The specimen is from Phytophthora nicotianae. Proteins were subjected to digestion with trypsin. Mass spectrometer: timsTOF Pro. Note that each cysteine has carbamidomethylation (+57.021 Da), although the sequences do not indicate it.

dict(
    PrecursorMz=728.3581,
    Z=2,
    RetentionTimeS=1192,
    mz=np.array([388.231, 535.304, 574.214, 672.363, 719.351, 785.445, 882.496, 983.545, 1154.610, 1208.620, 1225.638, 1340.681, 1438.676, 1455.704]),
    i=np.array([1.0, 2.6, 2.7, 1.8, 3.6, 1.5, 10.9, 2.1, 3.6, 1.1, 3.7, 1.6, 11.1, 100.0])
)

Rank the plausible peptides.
{"DDAGNTPLHFAAAR": "99%"}

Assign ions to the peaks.
y4: 388.23
y5 +F: 535.30
y6 +H: 672.36
y7 +L: 785.45
y8 +P: 882.50
y9 +T: 983.55
y11 +GN: 1154.61
y12 +A: 1225.64
y13 +D: 1340.68
b6: 574.21
y12-NH3: 1208.62
parent-H2O(2+): 719.35
parent: 1455.70

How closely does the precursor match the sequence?
Calculation gives m/z 728.3524, hence an error of +7.8 ppm.

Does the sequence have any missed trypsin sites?
None.

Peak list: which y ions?
y4, y5, y6, y7, y8, y9, y11, y12 and y13.